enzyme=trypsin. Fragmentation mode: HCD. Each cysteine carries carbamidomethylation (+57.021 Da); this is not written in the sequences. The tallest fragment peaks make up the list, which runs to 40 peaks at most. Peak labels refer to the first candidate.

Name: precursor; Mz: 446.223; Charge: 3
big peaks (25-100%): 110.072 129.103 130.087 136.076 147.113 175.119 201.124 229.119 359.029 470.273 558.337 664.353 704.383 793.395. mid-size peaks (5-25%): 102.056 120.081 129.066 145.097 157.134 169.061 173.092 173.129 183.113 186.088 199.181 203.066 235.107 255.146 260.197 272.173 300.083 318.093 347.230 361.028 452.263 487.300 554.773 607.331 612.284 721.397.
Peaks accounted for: y4 470.273; immonium H 110.072; a2 201.124; y6 664.353; y7 793.395; y1 175.119; b2 229.119; internal DSD 318.093; immonium E 102.056; internal DSD-H2O 300.083; y10 2+ 554.773; y11 2+ 612.284; y2 272.173; internal DS 203.066; y4-H2O 452.263; y2-NH3 255.146; y5 607.331
First choice: IDSDIEGHPTPR
Estimated probability: 99%
Modified residues: none; Monoisotopic mass: 1335.6419 Da; Share of listed intensity explained: 48%; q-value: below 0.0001; Neutral mass: 1335.647 Da